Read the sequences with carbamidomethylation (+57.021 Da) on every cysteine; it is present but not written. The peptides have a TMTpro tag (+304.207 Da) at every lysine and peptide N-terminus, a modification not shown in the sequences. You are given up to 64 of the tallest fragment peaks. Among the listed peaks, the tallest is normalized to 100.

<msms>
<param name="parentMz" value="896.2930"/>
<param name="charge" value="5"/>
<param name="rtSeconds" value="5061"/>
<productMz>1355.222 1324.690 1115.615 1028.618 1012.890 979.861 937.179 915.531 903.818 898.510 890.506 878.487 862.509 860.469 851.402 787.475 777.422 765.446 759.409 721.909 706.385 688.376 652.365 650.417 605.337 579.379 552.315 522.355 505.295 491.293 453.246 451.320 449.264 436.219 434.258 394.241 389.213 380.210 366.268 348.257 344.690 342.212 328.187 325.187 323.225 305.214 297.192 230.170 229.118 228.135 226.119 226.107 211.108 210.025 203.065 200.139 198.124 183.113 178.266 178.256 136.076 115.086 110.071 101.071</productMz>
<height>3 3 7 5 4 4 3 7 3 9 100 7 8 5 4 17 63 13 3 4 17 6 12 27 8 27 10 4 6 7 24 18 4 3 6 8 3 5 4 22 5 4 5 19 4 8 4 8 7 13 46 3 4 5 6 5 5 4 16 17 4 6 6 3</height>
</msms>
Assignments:
y1+ +K: 451.320
y2+ +A: 522.355
y3+ +G: 579.379
y4+ +A: 650.417
y5+ +H: 787.475
y5++: 394.241
y6+ +Q: 915.531
y7+ +I: 1028.618
y20++: 1355.222
y20+++: 903.818
y22+++ +EV: 979.861
b1+ +W: 491.293
b2+ +N: 605.337
b3+ +T: 706.385
b4+ +A: 777.422
b5+ +L: 890.506
b7+ +PQ: 1115.615
y6-NH3+: 898.510
b3-H2O+: 688.376
b4-H2O+: 759.409
a5+: 862.509
int PQ-CO: 198.124
int QV-CO: 200.139
int VE-H2O: 211.108
int PQ: 226.119
int QV: 228.135
int VE: 229.118
int PQV: 325.187
int VVE: 328.187
int PQVQ: 453.246
int PQVQV: 552.315
Imm-Q: 101.071
Imm-H: 110.071
Imm-Y: 136.076
intact tag: 305.214
Top candidate: WNTALPQVQVVEVGQDGGTYDKDNLLIQHAGAK
Confidence: 99%
Calculated monoisotopic mass: 4476.4223 Da
Intensity explained: 73%
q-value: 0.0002

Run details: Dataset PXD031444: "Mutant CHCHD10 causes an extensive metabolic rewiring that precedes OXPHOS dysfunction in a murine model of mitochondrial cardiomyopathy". The analysed material came from Mus musculus. Peptides were produced with trypsin as the protease. Fragmentation: HCD; instrument: Orbitrap Fusion Lumos.